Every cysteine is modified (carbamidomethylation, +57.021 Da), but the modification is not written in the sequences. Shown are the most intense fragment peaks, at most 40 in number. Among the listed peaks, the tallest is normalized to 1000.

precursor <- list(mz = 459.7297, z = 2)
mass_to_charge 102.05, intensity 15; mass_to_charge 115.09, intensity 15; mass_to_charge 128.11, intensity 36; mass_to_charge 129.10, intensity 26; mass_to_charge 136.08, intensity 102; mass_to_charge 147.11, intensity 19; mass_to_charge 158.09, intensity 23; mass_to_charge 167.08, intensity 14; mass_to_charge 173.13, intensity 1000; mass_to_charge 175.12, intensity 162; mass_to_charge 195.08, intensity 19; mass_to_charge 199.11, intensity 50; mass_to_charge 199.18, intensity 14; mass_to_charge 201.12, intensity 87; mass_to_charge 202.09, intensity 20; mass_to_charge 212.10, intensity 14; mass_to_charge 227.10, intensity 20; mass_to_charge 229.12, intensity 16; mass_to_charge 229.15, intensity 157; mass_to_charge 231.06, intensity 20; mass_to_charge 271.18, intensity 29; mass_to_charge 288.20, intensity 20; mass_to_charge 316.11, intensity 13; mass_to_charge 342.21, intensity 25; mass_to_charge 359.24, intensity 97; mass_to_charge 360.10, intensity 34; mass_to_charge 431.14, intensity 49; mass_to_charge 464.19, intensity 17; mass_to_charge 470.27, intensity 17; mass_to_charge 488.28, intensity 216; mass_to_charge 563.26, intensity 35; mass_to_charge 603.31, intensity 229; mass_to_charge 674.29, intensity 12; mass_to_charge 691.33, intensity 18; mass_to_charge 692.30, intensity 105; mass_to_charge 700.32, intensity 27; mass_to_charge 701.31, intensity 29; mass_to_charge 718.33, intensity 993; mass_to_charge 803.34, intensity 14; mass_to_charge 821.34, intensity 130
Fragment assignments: 175.12 is y1; 288.20 is y2; 359.24 is y3; 488.28 is y4; 603.31 is y5; 718.33 is y6; 201.12 is b2; 158.09 is y1-NH3; 271.18 is y2-NH3; 342.21 is y3-NH3; 470.27 is y4-H2O; 700.32 is y6-H2O; 701.31 is y6-NH3; 173.13 is a2; 229.12 is int(ID); 231.06 is int(DD); 316.11 is int(DEA); 360.10 is int(DDE); 431.14 is int(DDEA); 102.05 is imm E
Putative peptide: SIDDEALR (0.99)
Modifications: none
Calculated mass: 917.4454 Da
Error: -0.6 ppm
Intensity explained: 79%
Bond coverage: 6 of 7
Order taken from the database: S1-I2

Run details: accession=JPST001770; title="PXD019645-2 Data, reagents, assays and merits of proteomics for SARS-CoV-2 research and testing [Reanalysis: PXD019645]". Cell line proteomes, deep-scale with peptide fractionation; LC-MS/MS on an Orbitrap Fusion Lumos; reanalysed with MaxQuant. Proteins were subjected to digestion with trypsin. Mass spectrometer used: Orbitrap Fusion Lumos.